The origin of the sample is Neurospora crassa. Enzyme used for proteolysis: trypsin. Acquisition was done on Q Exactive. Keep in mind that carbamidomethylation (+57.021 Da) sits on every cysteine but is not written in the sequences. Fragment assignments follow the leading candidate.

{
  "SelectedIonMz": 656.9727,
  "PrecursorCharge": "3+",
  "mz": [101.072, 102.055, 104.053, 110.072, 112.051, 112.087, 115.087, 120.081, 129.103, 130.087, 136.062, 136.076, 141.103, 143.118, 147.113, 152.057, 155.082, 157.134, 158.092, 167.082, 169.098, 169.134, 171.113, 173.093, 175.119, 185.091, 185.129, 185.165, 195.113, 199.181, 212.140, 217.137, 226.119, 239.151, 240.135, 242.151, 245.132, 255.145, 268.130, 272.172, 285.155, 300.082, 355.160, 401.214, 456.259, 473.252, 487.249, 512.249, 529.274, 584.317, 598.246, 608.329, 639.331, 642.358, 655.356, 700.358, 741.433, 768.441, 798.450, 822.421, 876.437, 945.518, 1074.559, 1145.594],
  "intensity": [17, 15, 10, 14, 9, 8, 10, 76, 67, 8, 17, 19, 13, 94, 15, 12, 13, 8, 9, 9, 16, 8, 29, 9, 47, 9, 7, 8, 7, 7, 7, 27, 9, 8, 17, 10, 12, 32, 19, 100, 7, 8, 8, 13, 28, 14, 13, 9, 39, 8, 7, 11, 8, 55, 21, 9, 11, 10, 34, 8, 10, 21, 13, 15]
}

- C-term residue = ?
  Arginine (R).

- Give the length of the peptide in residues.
  Residue count: 17.

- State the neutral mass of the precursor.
  From (m/z − 1.00728) × 3 we get 1967.896 Da.

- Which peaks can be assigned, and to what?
  175.119 (y1), 272.172 (y2), 401.214 (y3), 529.274 (y4), 642.358 (y5), 741.433 (y6), 798.450 (y7), 945.518 (y8), 1074.559 (y9), 1145.594 (y10), 171.113 (b2), 158.092 (y1-17), 255.145 (y2-17), 512.249 (y4-17), 240.135 (b3-98), 355.160 (b4-98), 598.246 (b6-98), 143.118 (a2), 242.151 (int(LQ)), 101.072 (immonium Q), 102.055 (immonium E), 112.087 (immonium R-17), 120.081 (immonium F)

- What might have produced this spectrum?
  AVS(ph)DDQKAEFGVLQEPR (prob. 0.99)

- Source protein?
  BTB domain-containing protein (NCU08847, V5INL1), residues 510 to 526.

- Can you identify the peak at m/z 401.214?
  mz=401.214; ion=y3; description=the last 3 residues (EPR), charge 1+

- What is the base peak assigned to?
  mz=272.172; ion=y2; description=the last 2 residues (PR), charge 1+